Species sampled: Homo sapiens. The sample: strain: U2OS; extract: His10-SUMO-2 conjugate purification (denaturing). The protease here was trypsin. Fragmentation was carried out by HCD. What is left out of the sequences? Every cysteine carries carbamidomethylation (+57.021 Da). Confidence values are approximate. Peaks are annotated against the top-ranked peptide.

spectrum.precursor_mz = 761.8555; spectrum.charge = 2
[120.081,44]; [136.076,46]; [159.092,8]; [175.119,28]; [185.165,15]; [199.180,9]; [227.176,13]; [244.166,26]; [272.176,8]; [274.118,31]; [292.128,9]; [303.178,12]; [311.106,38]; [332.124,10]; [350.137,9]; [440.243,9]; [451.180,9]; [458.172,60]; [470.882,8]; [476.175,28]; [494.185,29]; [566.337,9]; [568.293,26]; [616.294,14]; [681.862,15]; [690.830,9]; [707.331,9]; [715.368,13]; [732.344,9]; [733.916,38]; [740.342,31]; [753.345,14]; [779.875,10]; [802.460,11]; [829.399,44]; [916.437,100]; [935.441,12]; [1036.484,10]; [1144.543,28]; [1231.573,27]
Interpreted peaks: y1 +R at 175.12; y2 +Q at 303.18; y3 +H at 440.24; y5 +GA at 568.29; y6 +F at 715.37; y7 +N at 829.40; y8 +S at 916.44; y10 +DI at 1144.54; y11 +S at 1231.57; y11^2 at 616.29; b2 +[Carbamyl]-TF at 292.13; b4 +SD at 494.19; b2-H2O at 274.12; b4-H2O at 476.18; p-NH3^2 at 753.35; F immonium at 120.08
Candidates, best first:
- [Carbamyl]-TFSDISNFGAHQR: very strong
Chemical formula: C65H95N21O22; Calculated monoisotopic mass: 1521.6961 Da; Backbone bonds with an ion: 10 of 12; Neutral mass: 1521.696 Da